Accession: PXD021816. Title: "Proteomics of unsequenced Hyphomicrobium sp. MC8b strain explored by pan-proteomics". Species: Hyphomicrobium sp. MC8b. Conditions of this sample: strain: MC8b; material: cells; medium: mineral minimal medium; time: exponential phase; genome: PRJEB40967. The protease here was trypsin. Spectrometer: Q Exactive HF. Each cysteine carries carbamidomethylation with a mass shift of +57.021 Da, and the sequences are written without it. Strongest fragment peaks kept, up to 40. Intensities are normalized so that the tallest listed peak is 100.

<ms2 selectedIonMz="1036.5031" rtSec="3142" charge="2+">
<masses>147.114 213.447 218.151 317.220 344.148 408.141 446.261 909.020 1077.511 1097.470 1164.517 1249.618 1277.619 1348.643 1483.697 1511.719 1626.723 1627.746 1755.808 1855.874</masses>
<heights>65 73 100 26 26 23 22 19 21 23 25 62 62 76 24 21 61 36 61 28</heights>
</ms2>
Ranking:
* VSADRGW[Oxidation]TSTSIAYDEVAK | likely, 65%
Peaks accounted for:
147.114: y1
218.151: y2
317.220: y3
446.261: y4
1077.511: b10
1164.517: b11
1277.619: b12
1348.643: b13
1511.719: b14
1626.723: b15
1755.808: b16
1249.618: a12
344.148: int. DEV
408.141: int. YDE